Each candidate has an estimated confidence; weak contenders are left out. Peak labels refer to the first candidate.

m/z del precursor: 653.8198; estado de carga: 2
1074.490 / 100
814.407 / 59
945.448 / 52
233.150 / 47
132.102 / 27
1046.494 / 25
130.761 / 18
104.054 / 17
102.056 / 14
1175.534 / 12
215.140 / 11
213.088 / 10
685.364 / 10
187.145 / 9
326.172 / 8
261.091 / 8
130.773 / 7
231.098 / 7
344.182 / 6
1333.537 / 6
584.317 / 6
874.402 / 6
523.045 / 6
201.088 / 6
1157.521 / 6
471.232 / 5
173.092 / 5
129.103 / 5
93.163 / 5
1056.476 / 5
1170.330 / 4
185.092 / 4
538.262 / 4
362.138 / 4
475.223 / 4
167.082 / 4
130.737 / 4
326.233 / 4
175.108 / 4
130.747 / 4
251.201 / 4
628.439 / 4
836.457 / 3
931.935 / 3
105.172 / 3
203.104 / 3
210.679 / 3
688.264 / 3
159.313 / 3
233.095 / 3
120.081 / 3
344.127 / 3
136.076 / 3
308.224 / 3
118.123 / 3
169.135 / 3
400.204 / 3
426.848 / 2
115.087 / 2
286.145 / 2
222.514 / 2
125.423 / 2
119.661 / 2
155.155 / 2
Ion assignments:
imm. E	102.056
imm. M	104.054
y1+	132.102
a2+	173.092
b2+	201.088
internal TE-CO	203.104
internal TE-H2O	213.088
y2-H2O+	215.140
internal TE	231.098
internal EM-CO	233.095
y2+	233.150
internal EM	261.091
internal TEM-H2O	344.127
y3-H2O+	344.182
internal TEM	362.138
b4+	471.232
y4-H2O+	475.223
b5+	584.317
b6+	685.364
b7+	814.407
b8+	945.448
a9+	1046.494
b9-H2O+	1056.476
b9+	1074.490
b10-H2O+	1157.521
b10+	1175.534
Plausible peptides:
  AENRLTEMETL | 0.99
Modified residues: none | Formula: C53H91N15O21S | Monoisotopic mass: 1305.6235 Da | Precursor error: +1.2 ppm | Matched intensity: 74% | Cleavages seen: 8 of 10 | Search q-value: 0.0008 | Taxon: Homo sapiens

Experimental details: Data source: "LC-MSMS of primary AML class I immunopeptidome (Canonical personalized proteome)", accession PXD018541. Derived from Homo sapiens. Sample details: material: leukemic blasts; clinical group: acute myeloid leukemia; extract: MHC class I peptides. These peptides were analyzed without prior protease digestion. Instrument | Q Exactive HF.